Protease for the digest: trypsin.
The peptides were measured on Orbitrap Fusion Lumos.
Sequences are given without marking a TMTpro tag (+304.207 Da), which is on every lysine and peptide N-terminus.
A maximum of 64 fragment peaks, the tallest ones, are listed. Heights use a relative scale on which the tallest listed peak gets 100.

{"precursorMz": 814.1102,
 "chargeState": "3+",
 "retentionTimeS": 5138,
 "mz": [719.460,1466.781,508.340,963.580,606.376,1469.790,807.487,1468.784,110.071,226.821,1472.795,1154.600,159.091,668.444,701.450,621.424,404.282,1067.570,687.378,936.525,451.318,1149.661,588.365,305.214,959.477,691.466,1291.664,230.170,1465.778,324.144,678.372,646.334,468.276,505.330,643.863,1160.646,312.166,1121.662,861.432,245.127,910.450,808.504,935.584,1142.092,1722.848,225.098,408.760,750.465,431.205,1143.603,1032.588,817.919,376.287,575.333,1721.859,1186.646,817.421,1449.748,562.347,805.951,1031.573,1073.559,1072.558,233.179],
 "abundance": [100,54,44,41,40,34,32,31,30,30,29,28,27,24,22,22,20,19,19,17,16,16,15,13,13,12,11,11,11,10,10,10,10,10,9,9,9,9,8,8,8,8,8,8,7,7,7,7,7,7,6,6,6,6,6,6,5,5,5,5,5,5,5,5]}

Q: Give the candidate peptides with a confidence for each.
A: VTTIPFWHSMEGELGK
Confidence: 99%
Not ruled out: none close

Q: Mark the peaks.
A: y1 at 451.318, y2 at 508.340, y3 at 621.424, y4 at 750.465, y5 at 807.487, y6 at 936.525, y7 at 1067.570, y8 at 1154.600, y9 at 1291.664, y9++ at 646.334, y12 at 1721.859, y12++ at 861.432, b1 at 404.282, b2 at 505.330, b3 at 606.376, b4 at 719.460, b6 at 963.580, b7 at 1149.661, b8++ at 643.863, b9++ at 687.378, b11++ at 817.421, b13++ at 910.450, b3-H2O at 588.365, b4-H2O at 701.450, b9-H2O++ at 678.372, a1 at 376.287, a4 at 691.466, a6 at 935.584, a7 at 1121.662, HS internal at 225.098, PF internal at 245.127, WH internal at 324.144, PFW internal at 431.205, imm H at 110.071, imm W at 159.091, cleaved tag at 305.214, b11++ M+1 at 817.919, y12 M+1 at 1722.848

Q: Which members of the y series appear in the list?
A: y1, y2, y3, y4, y5, y6, y7, y8, y9 and y12.

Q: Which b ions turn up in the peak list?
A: b1, b2, b3, b4, b6, b7, b8, b9, b11 and b13.